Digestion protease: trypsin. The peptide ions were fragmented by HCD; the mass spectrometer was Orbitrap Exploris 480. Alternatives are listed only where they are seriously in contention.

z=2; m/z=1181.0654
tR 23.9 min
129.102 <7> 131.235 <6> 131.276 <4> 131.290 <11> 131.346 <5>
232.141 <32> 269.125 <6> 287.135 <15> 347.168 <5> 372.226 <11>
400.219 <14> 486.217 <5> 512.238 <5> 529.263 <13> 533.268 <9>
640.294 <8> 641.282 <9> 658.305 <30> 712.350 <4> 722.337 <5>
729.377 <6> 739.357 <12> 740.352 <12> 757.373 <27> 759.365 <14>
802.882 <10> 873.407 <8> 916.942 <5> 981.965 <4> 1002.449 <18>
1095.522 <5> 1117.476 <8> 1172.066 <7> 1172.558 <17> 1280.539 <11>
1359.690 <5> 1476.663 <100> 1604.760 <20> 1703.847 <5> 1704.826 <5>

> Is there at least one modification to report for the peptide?
Modifications to report: none.

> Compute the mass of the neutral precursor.
2360.116 Da; that is (m/z − 1.00728) times 2.

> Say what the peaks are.
232.14 -> y2+; 269.13 -> b3-H2O+; 287.14 -> b3+; 347.17 -> y3+; 372.23 -> a4+; 400.22 -> b4+; 486.22 -> int NIEE; 512.24 -> b5-NH3+; 529.26 -> b5+; 533.27 -> y5+; 640.29 -> b6-H2O+; 641.28 -> b6-NH3+; 658.31 -> b6+; 729.38 -> a7+; 739.36 -> b7-H2O+; 740.35 -> b7-NH3+; 757.37 -> b7+; 759.37 -> y7+; 802.88 -> y14++; 873.41 -> y8+; 916.94 -> y16++; 1002.45 -> y9+; 1117.48 -> y10+; 1172.07 -> p-H2O++; 1172.56 -> p-NH3++; 1280.54 -> y11+; 1359.69 -> b12+; 1476.66 -> y13+; 1604.76 -> y14+

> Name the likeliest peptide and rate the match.
ATNIEEVKPVYDENPESVDGR - almost certain

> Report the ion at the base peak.
The peak at m/z 1476.663 is the ion y13+, which here means the last 13 residues (PVYDENPESVDGR), charge 1+.

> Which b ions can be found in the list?
b3, b4, b5, b6, b7 and b12.